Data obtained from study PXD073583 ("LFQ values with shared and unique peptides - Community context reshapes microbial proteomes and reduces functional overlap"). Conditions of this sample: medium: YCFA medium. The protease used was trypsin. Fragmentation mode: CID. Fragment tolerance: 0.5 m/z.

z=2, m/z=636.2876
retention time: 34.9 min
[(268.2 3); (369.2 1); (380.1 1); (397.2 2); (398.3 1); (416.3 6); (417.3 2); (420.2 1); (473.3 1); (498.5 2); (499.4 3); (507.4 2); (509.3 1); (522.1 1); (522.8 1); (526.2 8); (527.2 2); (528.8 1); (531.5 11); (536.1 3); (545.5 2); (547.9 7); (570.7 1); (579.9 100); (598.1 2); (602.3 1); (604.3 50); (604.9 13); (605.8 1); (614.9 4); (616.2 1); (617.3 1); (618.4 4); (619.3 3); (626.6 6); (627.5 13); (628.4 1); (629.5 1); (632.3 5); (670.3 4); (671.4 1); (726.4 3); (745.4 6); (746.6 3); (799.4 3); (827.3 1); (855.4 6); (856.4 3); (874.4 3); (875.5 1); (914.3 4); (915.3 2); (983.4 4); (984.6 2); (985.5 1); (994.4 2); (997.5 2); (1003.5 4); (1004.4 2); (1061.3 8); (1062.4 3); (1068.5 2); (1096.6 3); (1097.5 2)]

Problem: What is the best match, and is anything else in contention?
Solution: IPM[Oxidation]DEYSAAMK, probability 99%

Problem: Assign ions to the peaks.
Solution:
670.3 y6
799.4 y7
914.3 y8
1061.3 y9
531.5 y9++
579.9 y10++
627.5 precursor-H2O++
671.4 y6 13C
915.3 y8 13C
1062.4 y9 13C

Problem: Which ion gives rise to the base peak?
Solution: m/z 579.9 is labelled y10++, which refers to the last 10 residues (PMDEYSAAMK), charge 2+.

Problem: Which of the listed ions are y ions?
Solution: y6, y7, y8, y9 and y10.

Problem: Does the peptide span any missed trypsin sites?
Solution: None.